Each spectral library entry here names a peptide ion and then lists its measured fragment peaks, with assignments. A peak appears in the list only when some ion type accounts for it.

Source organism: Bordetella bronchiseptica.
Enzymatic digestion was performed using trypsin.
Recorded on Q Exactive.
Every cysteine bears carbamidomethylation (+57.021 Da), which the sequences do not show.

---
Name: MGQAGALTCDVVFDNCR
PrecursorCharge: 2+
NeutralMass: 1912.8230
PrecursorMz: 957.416
mzs: [1597.706,1526.662,1469.656,1285.530,1184.483,1024.443,909.425,810.357,711.286,564.216,516.222,449.191,317.128,313.187,257.124,242.150,200.102,175.119,120.081,104.053,101.071]
intensities: [22,59,21,68,39,23,47,42,62,34,23,99,69,17,41,15,30,89,27,66,100]
ion: ["y14","y13","y12","y10","y9","y8","y7","y6","y5","y4","b6","y3","b3","internal AGAL","internal GQA","internal GAL","internal AGA","y1","Imm-F","Imm-M","Imm-Q"]
Match confidence: 99%